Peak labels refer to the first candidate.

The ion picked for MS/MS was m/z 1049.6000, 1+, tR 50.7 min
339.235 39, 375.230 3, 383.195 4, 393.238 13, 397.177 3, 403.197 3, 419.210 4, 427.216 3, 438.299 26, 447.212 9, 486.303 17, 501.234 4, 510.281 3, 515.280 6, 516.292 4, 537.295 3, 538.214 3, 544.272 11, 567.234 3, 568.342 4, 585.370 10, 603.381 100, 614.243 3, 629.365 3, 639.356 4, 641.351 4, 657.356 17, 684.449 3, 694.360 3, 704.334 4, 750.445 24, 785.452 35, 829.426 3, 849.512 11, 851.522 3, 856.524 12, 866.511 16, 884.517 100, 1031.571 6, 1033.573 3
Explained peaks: y3 393.238; y5 603.381; y6 750.445; y7 849.512; b4 447.212; b5 544.272; b6 657.356; b7 785.452; b8 884.517; y3-H2O 375.230; b6-H2O 639.356; b8-H2O 866.511; a6 629.365; a8 856.524; parent-H2O 1031.571; int(PLK) 339.235; int(PLKV) 438.299; int(FPLK) 486.303
Best hit: AEVFPLKVF
Confidence in the match: 99%
Modifications: none; Formula: C53H80N10O12; Calculated mass: 1048.5957 Da; Intensity explained: 84%; Bond coverage: 7 of 8; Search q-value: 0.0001; Protein: Transmembrane protein 35B (TMEM35B, Q8NCS4); Position in protein: 44-52; Organism: Homo sapiens

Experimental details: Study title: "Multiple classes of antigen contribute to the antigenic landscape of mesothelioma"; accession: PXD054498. The sample originates from Homo sapiens. Sample conditions: material: pleural effusion cells; clinical group: epithelioid malignant pleural mesothelioma; extract: HLA class I peptides (W6/32 immunoprecipitation). Measurement was carried out with no protease digestion. The data come from Bruker Daltonics timsTOF series.